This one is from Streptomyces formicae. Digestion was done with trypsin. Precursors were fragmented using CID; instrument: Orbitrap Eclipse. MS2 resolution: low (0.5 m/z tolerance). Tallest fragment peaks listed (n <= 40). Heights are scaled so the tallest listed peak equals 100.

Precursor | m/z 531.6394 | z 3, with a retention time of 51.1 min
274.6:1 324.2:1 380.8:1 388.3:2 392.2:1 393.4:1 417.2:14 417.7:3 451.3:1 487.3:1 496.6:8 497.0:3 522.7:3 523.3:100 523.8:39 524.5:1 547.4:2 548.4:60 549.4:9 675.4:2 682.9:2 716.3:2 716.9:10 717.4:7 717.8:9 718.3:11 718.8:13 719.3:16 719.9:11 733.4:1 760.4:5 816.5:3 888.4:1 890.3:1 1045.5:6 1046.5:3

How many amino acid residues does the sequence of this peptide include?
A total of 8 residues.

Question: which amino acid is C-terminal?
Lysine [K].

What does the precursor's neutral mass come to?
The expression (m/z − 1.00728) × 3 evaluates to 1591.896 Da.

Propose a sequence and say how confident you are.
{"[+304.2071]-WRGEPDPK[+304.2071]": "95%"}

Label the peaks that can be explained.
b6 2+	523.3
y2	548.4
b4 2+	417.2
y2 M+1	549.4
b6	1045.5
y4	760.4
b6 M+1	1046.5
b4-NH3	816.5